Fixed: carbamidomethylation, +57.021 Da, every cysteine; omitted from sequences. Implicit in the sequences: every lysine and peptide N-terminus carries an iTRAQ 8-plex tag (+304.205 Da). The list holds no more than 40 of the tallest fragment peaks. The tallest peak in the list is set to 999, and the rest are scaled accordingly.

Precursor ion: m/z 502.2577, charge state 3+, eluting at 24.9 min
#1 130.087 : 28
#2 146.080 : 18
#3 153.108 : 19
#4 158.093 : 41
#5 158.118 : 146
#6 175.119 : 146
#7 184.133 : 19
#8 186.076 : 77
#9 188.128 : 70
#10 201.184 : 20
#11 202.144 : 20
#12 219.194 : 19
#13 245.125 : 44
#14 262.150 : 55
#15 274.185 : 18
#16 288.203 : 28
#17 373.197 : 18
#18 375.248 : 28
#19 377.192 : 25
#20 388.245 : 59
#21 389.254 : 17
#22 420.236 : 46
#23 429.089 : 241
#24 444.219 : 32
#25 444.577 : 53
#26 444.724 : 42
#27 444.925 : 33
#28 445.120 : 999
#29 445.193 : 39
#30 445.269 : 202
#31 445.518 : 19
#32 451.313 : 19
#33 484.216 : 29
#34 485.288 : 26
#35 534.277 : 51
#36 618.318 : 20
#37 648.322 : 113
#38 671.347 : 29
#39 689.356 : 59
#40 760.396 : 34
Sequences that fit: {"DNNPAADTNLR": 0.99}
Mods: only the fixed ones
Calculated monoisotopic mass: 1503.7584 Da
Intensity explained: 20%
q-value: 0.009
Measured neutral mass: 1503.751 Da
Ions assigned:
- y1, 175.119
- b3, 648.322
- y6, 689.356
- b2, 534.277
- b1, 420.236
- y1-NH3, 158.093
- y7, 760.396
- y6-H2O, 671.347
- y2, 288.203
- y4-H2O, 485.288
- y5, 618.318

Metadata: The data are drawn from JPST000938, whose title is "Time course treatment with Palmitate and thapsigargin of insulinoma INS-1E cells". Sample species: Rattus rattus. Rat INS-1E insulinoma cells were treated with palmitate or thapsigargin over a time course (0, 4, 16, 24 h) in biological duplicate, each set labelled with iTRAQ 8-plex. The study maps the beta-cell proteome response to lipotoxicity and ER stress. Proteolysis was carried out with trypsin. MS instrument: LTQ Orbitrap Velos | fragmentation: HCD.